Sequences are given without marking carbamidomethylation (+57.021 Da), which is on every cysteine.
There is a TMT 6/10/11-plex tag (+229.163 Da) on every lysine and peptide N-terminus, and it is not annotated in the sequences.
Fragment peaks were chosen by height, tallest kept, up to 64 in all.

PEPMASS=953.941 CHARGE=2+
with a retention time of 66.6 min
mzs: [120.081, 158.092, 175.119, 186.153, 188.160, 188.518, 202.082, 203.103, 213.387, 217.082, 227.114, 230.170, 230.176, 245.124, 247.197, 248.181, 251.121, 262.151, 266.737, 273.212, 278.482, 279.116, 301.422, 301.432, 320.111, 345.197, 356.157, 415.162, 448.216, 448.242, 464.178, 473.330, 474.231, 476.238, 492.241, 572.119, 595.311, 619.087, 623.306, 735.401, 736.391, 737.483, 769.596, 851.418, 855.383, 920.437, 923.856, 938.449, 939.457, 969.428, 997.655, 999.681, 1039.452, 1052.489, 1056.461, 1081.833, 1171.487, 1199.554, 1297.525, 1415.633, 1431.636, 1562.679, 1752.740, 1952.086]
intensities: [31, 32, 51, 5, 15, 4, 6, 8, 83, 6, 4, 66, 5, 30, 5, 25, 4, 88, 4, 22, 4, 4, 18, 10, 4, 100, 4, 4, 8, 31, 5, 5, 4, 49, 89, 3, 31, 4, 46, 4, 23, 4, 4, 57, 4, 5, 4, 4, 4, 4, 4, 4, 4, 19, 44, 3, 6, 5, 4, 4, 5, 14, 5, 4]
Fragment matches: 175.119 = y1, 262.151 = y2, 492.241 = y4, 855.383 = y7, 969.428 = y8, 1056.461 = y9, 1171.487 = y10, 1431.636 = y12, 1562.679 = y13, 345.197 = b1, 476.238 = b2, 623.306 = b3, 736.391 = b4, 851.418 = b5, 938.449 = b6, 1052.489 = b7, 1199.554 = b8, 1415.633 = b10, 158.092 = y1-NH3, 245.124 = y2-NH3, 474.231 = y4-H2O, 920.437 = b6-H2O, 448.242 = a2, 595.311 = a3, 202.082 = int. SN, 217.082 = int. TD, 251.121 = int. MF-CO, 279.116 = int. MF, 464.178 = int. DSNF, 120.081 = imm(F), 230.170 = cleaved tag, 939.457 = b6+i
Candidate sequences: {"DMFLDSNFTDTESR": "near certain, 99%"}
Mods: only the fixed ones
Molecular formula: C78[13C]4H124N19[15N]O30S
Calculated monoisotopic mass: 1905.8617 Da
Bonds covered: 11 of 13
Residues whose order the peaks leave open: T9-D10, T11-E12

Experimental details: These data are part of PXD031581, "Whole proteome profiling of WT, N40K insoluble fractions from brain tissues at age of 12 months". Origin (species): Mus musculus. Recorded for this sample: run type: fraction series; material: hippocampus; time: 12 months of age; extract: RIPA-insoluble fraction (8 M urea, 2% SDS); tmt mix: wild type and N40K transgenic; fraction: 35. The digestion used trypsin. Instrument = Q Exactive HF; fragmentation = HCD.